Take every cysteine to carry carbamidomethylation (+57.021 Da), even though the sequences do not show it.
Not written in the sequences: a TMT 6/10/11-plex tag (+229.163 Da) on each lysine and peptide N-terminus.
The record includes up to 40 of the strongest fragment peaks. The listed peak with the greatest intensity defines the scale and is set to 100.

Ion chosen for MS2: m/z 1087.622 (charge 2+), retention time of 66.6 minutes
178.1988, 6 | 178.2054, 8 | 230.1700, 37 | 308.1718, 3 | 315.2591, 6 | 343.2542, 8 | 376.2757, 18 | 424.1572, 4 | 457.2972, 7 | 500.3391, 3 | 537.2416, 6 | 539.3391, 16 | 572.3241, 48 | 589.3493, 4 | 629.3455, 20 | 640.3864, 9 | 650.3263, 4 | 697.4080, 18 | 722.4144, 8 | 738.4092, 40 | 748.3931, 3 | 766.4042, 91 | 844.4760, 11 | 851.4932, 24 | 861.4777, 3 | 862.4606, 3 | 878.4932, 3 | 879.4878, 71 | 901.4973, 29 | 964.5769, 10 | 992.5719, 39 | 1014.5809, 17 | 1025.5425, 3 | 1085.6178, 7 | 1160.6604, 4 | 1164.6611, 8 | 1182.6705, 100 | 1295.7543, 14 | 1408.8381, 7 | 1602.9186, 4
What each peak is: 376.28 -> y1; 539.34 -> y2; 640.39 -> y3; 697.41 -> y4; 844.48 -> y5; 901.50 -> y6; 1014.58 -> y7; 1085.62 -> y8; 1182.67 -> y9; 1295.75 -> y10; 1408.84 -> y11; 1602.92 -> y13; 343.25 -> b1; 457.30 -> b2; 572.32 -> b3; 629.35 -> b4; 766.40 -> b5; 879.49 -> b6; 992.57 -> b7; 1160.66 -> b9; 1164.66 -> y9-H2O; 748.39 -> b5-H2O; 861.48 -> b6-H2O; 862.46 -> b6-NH3; 315.26 -> a1; 738.41 -> a5; 851.49 -> a6; 964.58 -> a7; 308.17 -> int(GHL); 424.16 -> int(NDGH); 230.17 -> intact tag
Best candidate: LNDGHLIPALGFGTYK (confidence 0.99)
Backbone bonds with an ion: 15 of 15; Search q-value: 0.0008; Neutral mass: 2173.229 Da

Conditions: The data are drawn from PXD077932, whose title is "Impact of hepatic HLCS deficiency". The sample under study is from Mus musculus. The sample was digested using trypsin. Instrument and fragmentation method: Orbitrap Fusion Lumos, HCD.